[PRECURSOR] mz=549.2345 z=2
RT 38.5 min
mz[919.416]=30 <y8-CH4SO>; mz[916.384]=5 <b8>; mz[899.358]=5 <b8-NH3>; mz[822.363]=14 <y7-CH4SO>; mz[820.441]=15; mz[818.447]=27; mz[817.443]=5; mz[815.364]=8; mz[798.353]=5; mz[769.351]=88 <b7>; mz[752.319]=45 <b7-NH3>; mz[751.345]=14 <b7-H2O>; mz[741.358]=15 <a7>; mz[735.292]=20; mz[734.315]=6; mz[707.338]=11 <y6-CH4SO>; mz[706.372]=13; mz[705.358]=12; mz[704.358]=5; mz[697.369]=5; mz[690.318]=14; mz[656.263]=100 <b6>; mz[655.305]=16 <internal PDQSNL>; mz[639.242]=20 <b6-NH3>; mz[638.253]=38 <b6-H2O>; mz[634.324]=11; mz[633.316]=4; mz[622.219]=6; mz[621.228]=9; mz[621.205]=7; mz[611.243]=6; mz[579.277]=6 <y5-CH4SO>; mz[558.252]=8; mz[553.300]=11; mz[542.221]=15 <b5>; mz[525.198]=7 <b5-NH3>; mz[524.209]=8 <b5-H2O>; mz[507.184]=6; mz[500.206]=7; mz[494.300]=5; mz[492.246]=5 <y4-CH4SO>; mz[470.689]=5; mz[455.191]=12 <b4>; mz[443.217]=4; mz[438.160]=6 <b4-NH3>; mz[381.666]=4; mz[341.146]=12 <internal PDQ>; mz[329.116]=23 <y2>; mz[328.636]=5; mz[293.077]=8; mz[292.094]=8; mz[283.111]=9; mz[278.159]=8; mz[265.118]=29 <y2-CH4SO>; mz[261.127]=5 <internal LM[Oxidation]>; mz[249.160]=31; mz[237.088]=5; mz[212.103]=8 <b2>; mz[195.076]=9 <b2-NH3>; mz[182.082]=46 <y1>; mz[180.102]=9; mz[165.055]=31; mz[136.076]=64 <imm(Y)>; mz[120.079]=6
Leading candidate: NPDQSNLM[Oxidation]Y
Confidence in the match: 0.98
Precursor mass error: +4.5 ppm
Matched intensity: 65%
Protein match: Protein furry homolog-like (FRYL, O94915)
Protein positions: 1163-1171
Taxon: Homo sapiens

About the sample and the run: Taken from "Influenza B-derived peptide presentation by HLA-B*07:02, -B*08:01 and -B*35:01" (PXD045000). The biological material was derived from Homo sapiens. Conditions of this sample: strain: C1R.B*35:01; material: B-lymphoblastoid cells; genotype: transfected with HLA-B*35:01; treatment: uninfected; extract: HLA class I peptides immunopurified with W6/32 antibody; fraction: pool 3. The workflow contained no protease digestion step. For these measurements the instrument was Q Exactive.